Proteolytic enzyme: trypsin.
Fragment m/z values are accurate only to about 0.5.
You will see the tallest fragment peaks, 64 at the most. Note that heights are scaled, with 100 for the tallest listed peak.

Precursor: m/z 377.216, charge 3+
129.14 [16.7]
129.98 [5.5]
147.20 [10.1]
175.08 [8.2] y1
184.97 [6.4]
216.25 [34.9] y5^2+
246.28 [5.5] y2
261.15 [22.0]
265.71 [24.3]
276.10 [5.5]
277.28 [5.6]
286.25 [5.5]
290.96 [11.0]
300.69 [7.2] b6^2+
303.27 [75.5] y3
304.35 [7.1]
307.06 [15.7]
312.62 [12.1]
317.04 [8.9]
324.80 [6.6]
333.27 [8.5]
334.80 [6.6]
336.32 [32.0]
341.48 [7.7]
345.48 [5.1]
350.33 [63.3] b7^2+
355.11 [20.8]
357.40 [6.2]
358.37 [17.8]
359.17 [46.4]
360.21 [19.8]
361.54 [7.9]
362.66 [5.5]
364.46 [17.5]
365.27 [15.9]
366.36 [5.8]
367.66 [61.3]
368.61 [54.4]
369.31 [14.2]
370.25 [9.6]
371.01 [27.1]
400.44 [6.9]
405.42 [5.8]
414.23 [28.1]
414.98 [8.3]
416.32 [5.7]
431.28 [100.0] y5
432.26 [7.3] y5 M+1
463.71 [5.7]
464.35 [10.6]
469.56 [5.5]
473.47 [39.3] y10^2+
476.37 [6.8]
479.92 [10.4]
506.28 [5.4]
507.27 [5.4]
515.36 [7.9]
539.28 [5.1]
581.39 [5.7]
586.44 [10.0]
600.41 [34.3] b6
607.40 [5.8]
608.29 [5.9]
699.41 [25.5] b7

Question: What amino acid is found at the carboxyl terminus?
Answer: The residue is arginine (R).

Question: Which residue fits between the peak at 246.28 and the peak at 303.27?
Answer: Spacing 56.99 -> glycine (G), residue mass 57.02.

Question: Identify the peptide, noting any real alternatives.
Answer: AIKESAVGAGAR
ID confidence: 99%

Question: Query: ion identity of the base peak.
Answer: The peak at m/z 431.28 belongs to y5, i.e. the last 5 residues (GAGAR), charge 1+.

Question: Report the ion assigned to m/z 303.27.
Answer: The peak at m/z 303.27 belongs to y3, i.e. the last 3 residues (GAR), charge 1+.

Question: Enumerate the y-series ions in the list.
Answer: y1, y2, y3, y5 and y10.

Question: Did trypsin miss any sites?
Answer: Missed cleavage count: 1; located after K3.